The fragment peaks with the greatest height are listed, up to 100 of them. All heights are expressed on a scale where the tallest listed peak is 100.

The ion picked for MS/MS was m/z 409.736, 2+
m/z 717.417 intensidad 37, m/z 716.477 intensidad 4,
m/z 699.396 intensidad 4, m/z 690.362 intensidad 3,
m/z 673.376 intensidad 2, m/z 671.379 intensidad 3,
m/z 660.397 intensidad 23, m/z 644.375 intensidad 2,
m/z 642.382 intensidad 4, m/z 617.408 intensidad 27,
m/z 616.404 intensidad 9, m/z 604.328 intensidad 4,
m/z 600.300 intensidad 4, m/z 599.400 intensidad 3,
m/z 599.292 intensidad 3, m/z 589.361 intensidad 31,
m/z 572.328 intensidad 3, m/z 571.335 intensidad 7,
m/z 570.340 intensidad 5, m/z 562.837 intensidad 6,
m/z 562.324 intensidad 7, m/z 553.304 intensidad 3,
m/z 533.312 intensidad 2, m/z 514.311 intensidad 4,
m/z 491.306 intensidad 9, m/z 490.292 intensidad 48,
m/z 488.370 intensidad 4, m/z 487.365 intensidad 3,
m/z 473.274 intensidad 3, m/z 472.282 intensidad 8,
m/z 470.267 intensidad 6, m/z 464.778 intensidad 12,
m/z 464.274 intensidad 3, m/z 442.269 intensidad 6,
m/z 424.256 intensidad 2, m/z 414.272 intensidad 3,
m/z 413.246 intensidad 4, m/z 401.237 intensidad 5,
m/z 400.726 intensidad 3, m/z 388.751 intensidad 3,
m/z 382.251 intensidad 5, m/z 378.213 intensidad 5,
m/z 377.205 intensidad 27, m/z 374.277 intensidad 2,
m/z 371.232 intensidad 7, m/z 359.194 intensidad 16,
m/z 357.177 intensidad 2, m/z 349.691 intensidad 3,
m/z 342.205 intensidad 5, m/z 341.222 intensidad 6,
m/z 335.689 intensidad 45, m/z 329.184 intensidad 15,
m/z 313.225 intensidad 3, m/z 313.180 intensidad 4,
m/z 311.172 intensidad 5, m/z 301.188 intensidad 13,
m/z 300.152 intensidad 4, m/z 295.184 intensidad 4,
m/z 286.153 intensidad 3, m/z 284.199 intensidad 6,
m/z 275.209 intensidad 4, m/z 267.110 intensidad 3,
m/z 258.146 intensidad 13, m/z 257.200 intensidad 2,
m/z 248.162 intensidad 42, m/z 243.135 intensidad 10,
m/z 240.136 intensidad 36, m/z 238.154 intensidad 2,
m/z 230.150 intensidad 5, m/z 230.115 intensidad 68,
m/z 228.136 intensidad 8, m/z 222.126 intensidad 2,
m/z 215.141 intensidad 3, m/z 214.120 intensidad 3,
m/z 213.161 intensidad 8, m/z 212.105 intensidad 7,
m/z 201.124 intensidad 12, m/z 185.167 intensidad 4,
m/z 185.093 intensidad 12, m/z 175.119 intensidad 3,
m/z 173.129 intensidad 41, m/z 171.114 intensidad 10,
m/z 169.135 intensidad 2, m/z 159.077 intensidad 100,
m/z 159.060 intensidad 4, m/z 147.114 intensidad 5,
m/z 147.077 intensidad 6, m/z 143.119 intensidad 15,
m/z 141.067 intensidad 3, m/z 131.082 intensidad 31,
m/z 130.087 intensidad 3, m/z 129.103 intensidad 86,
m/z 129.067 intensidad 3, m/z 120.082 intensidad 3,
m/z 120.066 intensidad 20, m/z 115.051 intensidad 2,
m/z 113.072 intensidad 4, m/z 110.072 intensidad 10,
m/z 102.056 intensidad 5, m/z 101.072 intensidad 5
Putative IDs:
* TGAVIEKT (confidence 99%)
Mods: none | Chemical formula: C35H63N9O13 | Share of listed intensity explained: 60% | Precursor neutral mass: 817.457 Da | Order not fixed by the main ion series: none
Peak assignments:
159.077	b2+
230.115	b3+
490.292	y4+
248.162	y2+
717.417	y7+
240.136	internal EK-H2O
589.361	y5+
131.082	a2+
377.205	y3+
660.397	y6+
120.066	y1+
359.194	y3-H2O+
329.184	b4+
143.119	internal AV-CO
301.188	a4+
258.146	internal EK
171.114	internal AV
243.135	internal IE
228.136	internal GAV
213.161	internal VI
472.282	y4-H2O+
371.232	internal IEK
212.105	b3-H2O+
442.269	b5+
341.222	internal GAVI
284.199	internal AVI
102.056	y1-H2O+
101.072	internal GA-CO
230.150	y2-H2O+
342.205	internal VIE
311.172	b4-H2O+
185.167	internal VI-CO
295.184	y5++
642.382	y6-H2O+
215.141	internal IE-CO
129.067	internal GA
141.067	b2-H2O+
572.328	y5-NH3+
553.304	b6-H2O+
414.272	a5+
424.256	b5-H2O+

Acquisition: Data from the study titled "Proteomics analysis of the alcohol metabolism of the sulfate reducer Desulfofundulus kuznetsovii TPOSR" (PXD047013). The origin of the sample is Desulfofundulus sp. TPOSR. Experimental condition: strain: TPOSR (DSM 110707); genome: GCF_011393055.1; material: cells; treatment: methanol (20 mM) as electron donor; time: mid-exponential phase. Protease for the digest: trypsin. Mass spectrometer Orbitrap Exploris 480, fragmentation HCD.